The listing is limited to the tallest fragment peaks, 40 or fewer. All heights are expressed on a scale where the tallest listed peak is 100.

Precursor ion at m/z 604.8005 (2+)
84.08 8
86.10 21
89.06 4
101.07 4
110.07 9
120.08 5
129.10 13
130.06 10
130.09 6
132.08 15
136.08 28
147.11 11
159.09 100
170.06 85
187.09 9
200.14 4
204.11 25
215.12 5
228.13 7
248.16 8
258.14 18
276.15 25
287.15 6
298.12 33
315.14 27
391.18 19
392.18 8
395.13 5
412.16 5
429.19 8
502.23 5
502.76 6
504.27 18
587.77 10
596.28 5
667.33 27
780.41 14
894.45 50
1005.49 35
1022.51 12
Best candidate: WQNIYLDEK
Reliability: high
Chemical formula: C56H81N13O17
Precursor error: -0.7 ppm
Cleavages seen: 8 of 8
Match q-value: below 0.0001
Organism: Nezara viridula
Order not shown by the fragments: none
Assigned peaks: 159.09 (imm W) | 894.45 (y7) | 1005.49 (y8-NH3) | 298.12 (b2-NH3) | 136.08 (imm Y) | 667.33 (y5) | 315.14 (b2) | 276.15 (y2) | 86.10 (imm L/I) | 391.18 (y3) | 258.14 (y2-H2O) | 504.27 (y4) | 780.41 (y6) | 129.10 (y1-H2O) | 1022.51 (y8) | 147.11 (y1) | 392.18 (internal-YLD) | 84.08 (imm K-NH3) | 429.19 (b3) | 228.13 (internal-NI) | 130.09 (y1-NH3) | 502.76 (y8-H2O++) | 287.15 (a2) | 596.28 (parent-NH3++) | 412.16 (b3-NH3) | 200.14 (internal-NI-CO) | 101.07 (imm Q)

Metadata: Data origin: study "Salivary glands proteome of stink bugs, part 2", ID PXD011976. The sample analysed here came from Nezara viridula. Sample details: material: salivary glands; sex and stage: mature female; extract: soluble protein extract, trypsin digest. Protease: trypsin. Instrument | Q Exactive Plus.